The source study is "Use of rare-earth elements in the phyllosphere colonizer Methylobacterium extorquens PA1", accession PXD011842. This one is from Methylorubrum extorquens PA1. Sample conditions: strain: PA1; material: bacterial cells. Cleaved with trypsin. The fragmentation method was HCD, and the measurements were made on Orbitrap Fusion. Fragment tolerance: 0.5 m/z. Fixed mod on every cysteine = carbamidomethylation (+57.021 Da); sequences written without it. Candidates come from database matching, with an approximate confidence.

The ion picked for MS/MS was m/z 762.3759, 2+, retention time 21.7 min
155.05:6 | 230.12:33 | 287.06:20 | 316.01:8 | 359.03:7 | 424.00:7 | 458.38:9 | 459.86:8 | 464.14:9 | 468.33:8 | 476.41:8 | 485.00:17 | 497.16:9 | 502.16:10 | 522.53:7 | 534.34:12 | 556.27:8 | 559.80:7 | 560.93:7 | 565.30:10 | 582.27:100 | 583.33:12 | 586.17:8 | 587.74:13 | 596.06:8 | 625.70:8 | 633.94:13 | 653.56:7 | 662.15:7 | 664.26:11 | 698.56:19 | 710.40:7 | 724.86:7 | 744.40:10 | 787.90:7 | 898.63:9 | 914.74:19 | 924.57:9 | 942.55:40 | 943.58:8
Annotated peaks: 155.05 -> b2-H2O+; 230.12 -> y2+; 287.06 -> y3+; 458.38 -> b4+; 468.33 -> y5-NH3+; 485.00 -> y5+; 565.30 -> y6-NH3+; 582.27 -> y6+; 583.33 -> y6+ isotope; 586.17 -> b5+; 924.57 -> b9-H2O+; 942.55 -> b9+; 943.58 -> b9+ isotope
Best hit: ATERQPTGTPPTGPN
Conf.: high
PTMs: none
Elemental formula: C63H102N20O24
Calculated monoisotopic mass: 1522.7376 Da
Error: -0.2 ppm
Backbone bonds with an ion: 6 of 14
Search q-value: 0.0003
From protein: WD-40 repeat protein (Mchl_3070, B7KRH2)
Location: 424-438
Neutral mass: 1522.737 Da